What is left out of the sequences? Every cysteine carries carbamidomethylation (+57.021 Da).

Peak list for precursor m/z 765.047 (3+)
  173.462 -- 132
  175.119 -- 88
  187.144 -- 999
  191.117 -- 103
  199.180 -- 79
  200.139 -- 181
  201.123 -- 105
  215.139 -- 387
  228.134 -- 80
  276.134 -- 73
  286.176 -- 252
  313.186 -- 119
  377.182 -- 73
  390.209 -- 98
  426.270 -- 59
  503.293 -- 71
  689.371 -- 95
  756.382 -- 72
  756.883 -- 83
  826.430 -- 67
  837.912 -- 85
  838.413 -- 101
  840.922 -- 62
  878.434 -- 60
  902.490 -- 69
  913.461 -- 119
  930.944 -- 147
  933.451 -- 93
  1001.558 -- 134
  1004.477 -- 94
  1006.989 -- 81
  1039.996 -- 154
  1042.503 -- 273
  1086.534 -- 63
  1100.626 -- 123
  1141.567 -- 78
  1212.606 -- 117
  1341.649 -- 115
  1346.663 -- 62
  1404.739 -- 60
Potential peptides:
* TIAFGEYGLEAVESHWITNR: 0.99
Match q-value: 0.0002; Precursor neutral mass: 2292.119 Da; Order taken from the database: T1-I2, G5-E6, G8-L9, T18-N19
Matched peaks: 175.119 [y1], 390.209 [y3], 503.293 [y4], 689.371 [y5], 826.430 [y6], 913.461 [y7], 1042.503 [y8], 1141.567 [y9], 1212.606 [y10], 1341.649 [y11], 756.382 [y13++], 837.912 [y14++], 930.944 [y16++], 1004.477 [y17++], 1039.996 [y18++], 215.139 [b2], 286.176 [b3], 187.144 [a2], 276.134 [int AFG], 756.883 [y13++ M+1], 838.413 [y14++ M+1]

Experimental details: The protein sample was treated with trypsin for digestion. Mass spectrometer: Orbitrap Fusion. Fragmentation method: HCD.